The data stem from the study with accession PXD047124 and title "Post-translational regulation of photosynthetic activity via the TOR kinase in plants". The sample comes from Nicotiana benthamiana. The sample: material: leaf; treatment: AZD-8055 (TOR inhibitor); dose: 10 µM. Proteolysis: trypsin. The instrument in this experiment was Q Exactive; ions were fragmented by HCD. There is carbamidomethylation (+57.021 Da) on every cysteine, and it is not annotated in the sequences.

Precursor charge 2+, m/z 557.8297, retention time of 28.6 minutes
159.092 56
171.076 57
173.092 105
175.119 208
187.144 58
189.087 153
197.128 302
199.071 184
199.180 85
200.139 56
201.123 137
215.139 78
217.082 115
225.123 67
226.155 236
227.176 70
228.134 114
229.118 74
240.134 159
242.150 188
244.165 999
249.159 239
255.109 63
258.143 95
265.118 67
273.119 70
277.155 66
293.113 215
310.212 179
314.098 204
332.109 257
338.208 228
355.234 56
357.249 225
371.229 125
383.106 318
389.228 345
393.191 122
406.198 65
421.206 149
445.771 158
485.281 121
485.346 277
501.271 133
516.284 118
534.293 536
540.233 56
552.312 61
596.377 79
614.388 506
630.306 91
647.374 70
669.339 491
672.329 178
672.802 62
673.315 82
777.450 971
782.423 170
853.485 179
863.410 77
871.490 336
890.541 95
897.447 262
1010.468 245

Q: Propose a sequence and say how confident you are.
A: [Gln->pyro-Glu]-QLIYEKLPK
Estimated probability: 99%
Other candidates: none in contention

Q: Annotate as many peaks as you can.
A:
ion	m/z
y2	244.165
y6	777.450
IYEK internal	534.293
y5	614.388
y6++	389.228
b7	871.490
a2	197.128
y4	485.346
IY-CO internal	249.159
y2-H2O	226.155
b3	338.208
y3	357.249
YE internal	293.113
a3	310.212
b7-H2O	853.485
EK-H2O internal	240.134
y7++	445.771
YEK internal	421.206
b4	501.271
EKL internal	371.229
y7	890.541
EK internal	258.143
b5	630.306
LI-CO internal	199.180
y5-H2O	596.377
LI internal	227.176
b2	225.123
YE-CO internal	265.118
IY internal	277.155
IYE internal	406.198